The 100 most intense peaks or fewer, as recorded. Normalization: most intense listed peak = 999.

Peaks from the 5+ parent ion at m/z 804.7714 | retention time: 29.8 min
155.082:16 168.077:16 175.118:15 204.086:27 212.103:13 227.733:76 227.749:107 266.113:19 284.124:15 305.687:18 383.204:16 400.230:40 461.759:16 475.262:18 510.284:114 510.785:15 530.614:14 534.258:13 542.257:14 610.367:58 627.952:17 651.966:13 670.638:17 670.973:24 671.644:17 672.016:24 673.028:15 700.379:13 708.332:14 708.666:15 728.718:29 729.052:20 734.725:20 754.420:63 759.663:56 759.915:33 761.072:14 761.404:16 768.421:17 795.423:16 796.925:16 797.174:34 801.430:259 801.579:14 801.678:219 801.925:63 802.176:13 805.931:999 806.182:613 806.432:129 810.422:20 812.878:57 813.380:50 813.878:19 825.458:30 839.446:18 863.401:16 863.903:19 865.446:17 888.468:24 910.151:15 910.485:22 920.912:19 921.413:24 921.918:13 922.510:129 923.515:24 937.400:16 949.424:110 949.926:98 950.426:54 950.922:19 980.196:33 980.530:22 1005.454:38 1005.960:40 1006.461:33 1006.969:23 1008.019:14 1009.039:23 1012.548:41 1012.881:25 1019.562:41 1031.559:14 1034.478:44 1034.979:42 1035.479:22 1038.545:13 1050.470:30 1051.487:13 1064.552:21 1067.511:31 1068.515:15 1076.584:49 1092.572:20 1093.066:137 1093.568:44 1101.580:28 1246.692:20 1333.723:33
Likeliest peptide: QATAQSHTEIPEGTTAEEAGIGDTPNMEDQAAGHVTQAR (0.90)
Modifications: none
Elemental formula: C163H259N51O66S
Calculated monoisotopic mass: 4018.8199 Da
Error: +0.2 ppm
Matched intensity: 18%
Cleavages seen: 11 of 38
Precursor neutral mass: 4018.821 Da
Order not shown by the fragments: Q1-I10, P11-A19, P25-D29, Q30-A31, A32-V35, T36-A38
Fragment annotation:
y1	175.118
b3-NH3	284.124
y4	475.262
b10^2+	534.258
y15^3+	542.257
y15^2+	812.878
y15^2+ iso1	813.380
y15^2+ iso2	813.878
y8	839.446
y16^2+	863.401
y16^2+ iso1	863.903
y17^2+	920.912
y17^2+ iso1	921.413
y17^2+ iso2	921.918
b9-NH3	937.400
y18^2+	949.424
y18^2+ iso1	949.926
y18^2+ iso2	950.426
y18^2+ iso3	950.922
b20^2+	1005.454
b20^2+ iso1	1005.960
b20^2+ iso2	1006.461
b20^2+ iso3	1006.969
y20^2+	1034.478
y20^2+ iso1	1034.979
y20^2+ iso2	1035.479
y10	1038.545
b10	1067.511
b10 iso1	1068.515

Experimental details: Peptides were generated by digestion with trypsin. The fragments were produced by HCD.